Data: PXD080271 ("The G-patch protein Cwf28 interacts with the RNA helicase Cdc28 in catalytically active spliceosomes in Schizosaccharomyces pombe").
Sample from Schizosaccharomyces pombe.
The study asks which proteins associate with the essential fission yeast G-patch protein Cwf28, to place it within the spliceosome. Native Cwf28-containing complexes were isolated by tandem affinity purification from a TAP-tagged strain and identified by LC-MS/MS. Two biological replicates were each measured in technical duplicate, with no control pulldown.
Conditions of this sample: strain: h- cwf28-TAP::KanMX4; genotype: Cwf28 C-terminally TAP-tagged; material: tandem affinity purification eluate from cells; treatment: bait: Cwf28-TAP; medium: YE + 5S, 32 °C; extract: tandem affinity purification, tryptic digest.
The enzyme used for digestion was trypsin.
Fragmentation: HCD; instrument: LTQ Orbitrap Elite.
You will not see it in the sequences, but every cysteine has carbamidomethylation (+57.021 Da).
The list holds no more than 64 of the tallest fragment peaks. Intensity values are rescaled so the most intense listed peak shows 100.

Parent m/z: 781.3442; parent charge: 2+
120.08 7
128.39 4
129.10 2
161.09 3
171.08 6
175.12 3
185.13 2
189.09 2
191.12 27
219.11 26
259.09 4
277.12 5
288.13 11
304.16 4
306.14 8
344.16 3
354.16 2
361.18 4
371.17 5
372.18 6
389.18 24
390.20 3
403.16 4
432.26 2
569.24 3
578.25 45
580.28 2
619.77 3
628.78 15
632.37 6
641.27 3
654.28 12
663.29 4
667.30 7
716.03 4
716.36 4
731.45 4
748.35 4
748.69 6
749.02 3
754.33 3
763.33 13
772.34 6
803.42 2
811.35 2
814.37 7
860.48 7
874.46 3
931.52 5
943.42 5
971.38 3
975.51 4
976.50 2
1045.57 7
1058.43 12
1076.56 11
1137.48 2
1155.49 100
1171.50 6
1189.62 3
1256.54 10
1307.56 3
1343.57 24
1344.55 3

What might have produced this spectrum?
AFSTPDEFSFEER
Probability: 99%

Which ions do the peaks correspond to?
175.12 y_1
304.16 y_2
580.28 y_4
667.30 y_5
814.37 y_6
943.42 y_7
1155.49 y_9
578.25 y_9²⁺
1256.54 y_10
628.78 y_10²⁺
1343.57 y_11
219.11 b_2
306.14 b_3
1137.48 y_9-H2O
569.24 y_9-H2O²⁺
619.77 y_10-H2O²⁺
663.29 y_11-H2O²⁺
288.13 b_3-H2O
389.18 b_4-H2O
191.12 a_2
772.34 prec-H2O²⁺
161.09 internal-ST-CO
171.08 internal-ST-H2O
189.09 internal-ST
259.09 internal-EE
277.12 internal-EF
120.08 Imm-F

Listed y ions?
y1, y2, y4, y5, y6, y7, y9, y10 and y11.

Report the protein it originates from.
Eukaryotic translation initiation factor 3 subunit B (SPAC25G10.08, Q10425), residues 133 to 145.

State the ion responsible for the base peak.
The identity of the m/z 1155.49 peak is y_9: the last 9 residues (PDEFSFEER), charge 1+.

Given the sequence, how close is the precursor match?
The theoretical m/z is 781.3439, which gives an error of +0.4 ppm.